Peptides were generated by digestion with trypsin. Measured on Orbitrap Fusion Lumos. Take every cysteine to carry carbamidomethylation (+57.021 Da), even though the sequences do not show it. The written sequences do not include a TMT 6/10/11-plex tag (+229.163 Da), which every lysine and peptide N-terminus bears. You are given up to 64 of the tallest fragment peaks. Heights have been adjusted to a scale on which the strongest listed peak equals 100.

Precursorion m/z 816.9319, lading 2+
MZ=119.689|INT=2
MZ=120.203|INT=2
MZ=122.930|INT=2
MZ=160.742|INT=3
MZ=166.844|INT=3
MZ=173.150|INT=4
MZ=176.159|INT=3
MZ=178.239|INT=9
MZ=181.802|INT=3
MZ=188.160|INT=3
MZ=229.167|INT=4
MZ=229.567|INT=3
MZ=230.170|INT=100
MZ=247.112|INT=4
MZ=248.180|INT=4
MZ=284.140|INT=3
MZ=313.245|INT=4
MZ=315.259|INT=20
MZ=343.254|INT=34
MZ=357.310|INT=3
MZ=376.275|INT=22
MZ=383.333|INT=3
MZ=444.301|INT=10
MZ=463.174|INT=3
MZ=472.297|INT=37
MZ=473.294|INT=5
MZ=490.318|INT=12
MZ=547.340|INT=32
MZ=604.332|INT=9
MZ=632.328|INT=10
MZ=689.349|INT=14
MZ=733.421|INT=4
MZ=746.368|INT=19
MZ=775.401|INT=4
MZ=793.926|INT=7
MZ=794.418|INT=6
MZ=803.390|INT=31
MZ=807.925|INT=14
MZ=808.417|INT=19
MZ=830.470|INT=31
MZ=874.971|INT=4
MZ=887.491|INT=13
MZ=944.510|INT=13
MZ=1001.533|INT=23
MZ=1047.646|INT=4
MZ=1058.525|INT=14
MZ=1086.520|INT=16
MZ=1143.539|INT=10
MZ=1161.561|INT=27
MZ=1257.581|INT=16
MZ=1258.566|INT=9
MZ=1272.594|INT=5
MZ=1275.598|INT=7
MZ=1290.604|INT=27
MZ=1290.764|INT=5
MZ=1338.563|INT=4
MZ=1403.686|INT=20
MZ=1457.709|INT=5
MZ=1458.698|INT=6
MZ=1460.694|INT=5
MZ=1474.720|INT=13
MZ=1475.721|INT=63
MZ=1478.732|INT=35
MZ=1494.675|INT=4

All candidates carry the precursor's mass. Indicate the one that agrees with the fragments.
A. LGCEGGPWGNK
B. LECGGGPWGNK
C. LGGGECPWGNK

Answer: B
The matched b and y ions number 15 for A, 19 for B and 11 for C.

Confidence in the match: 99%
Labelled peaks:
- 376.275: y1 +K
- 490.318: y2 +N
- 547.340: y3 +G
- 733.421: y4 +W
- 830.470: y5 +P
- 887.491: y6 +G
- 944.510: y7 +G
- 1001.533: y8 +G
- 1161.561: y9 +C
- 1290.604: y10 +E
- 343.254: b1 +L
- 472.297: b2 +E
- 632.328: b3 +C
- 689.349: b4 +G
- 746.368: b5 +G
- 803.390: b6 +G
- 1086.520: b8 +PW
- 1143.539: b9 +G
- 1257.581: b10 +N
- 473.294: y2-NH3
- 1272.594: y10-H2O
- 315.259: a1
- 444.301: a2
- 604.332: a3
- 775.401: a6
- 1058.525: a8
- 807.925: precursor-H2O(2+)
- 808.417: precursor-NH3(2+)
- 284.140: PW internal
- 230.170: cleaved tag